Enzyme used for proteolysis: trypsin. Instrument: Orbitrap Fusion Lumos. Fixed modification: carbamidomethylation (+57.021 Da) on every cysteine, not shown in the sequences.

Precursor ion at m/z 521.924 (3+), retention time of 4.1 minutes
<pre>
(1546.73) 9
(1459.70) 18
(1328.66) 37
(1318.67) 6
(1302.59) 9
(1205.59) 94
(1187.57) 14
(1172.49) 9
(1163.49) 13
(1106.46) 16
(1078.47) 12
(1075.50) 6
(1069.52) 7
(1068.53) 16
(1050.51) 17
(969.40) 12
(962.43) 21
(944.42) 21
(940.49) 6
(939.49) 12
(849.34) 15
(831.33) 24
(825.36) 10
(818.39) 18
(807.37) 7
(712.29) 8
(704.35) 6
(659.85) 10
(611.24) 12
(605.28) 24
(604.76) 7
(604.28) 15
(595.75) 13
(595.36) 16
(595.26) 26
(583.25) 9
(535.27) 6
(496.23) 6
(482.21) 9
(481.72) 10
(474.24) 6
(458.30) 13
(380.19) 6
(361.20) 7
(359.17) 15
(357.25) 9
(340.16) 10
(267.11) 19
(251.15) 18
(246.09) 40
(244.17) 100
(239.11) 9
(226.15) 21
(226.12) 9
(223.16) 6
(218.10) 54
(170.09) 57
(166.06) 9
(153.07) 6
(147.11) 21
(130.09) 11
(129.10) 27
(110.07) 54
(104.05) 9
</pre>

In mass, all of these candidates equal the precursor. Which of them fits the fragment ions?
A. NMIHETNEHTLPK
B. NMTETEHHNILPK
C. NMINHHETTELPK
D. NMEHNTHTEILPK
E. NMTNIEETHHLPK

A. b and y ions that find a matching peak: 15 for A, 6 for B, 9 for C, 6 for D and 6 for E.

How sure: high, 99%
Ion assignments: immonium M 104.05, immonium H 110.07, y1-H2O+ 129.10, y1-NH3+ 130.09, y1+ 147.11, a2+ 218.10, internal IH-CO 223.16, y2-H2O+ 226.15, internal HT 239.11, y2+ 244.17, b2+ 246.09, internal IH 251.15, internal HE 267.11, y3+ 357.25, b3+ 359.17, internal IHE 380.19, y4+ 458.30, b4+ 496.23, b10-H2O++ 595.26, y5+ 595.36, b10-NH3++ 595.75, y11++ 659.85, y8+ 939.49, b8+ 969.40, y9-H2O+ 1050.51, y9+ 1068.53, a9+ 1078.47, b9+ 1106.46, y10-H2O+ 1187.57, y10+ 1205.59, b11-H2O+ 1302.59, y11+ 1318.67